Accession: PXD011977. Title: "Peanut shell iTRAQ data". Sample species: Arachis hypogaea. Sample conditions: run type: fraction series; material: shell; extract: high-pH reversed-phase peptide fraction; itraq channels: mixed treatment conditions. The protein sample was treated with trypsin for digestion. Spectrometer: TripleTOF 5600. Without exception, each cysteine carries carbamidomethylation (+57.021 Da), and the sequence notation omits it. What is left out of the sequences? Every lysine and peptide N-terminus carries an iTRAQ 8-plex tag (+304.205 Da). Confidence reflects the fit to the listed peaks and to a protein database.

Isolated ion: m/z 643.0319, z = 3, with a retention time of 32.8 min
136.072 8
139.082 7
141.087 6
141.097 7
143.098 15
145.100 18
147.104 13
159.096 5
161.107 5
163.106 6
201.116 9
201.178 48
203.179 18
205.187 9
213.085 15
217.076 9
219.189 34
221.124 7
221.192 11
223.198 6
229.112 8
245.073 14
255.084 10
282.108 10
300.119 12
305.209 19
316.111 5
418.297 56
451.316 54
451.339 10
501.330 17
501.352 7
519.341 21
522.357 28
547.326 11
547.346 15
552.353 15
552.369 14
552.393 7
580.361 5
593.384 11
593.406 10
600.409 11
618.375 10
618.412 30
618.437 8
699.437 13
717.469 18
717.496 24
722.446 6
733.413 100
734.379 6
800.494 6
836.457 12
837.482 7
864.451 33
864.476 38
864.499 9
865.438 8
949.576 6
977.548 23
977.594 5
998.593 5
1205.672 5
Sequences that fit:
  LEADMLLDEAAK (near certain, 99%)
Modified residues: only the fixed ones
Molecular formula: C70[13C]14H143N19[15N]2O27S
Theoretical neutral mass: 1926.0593 Da
Precursor mass error: +7.5 ppm
Share of listed intensity explained: 34%
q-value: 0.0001
Neutral mass: 1926.074 Da
Order not shown by the fragments: L6-D8
Peak identities: 733.413 = b4+; 418.297 = b1+; 451.316 = y1+; 864.451 = b5+; 522.357 = y2+; 519.341 = a2+; 547.346 = b2+; 836.457 = a5+; 593.384 = y3+; 618.375 = b3+; 722.446 = y4+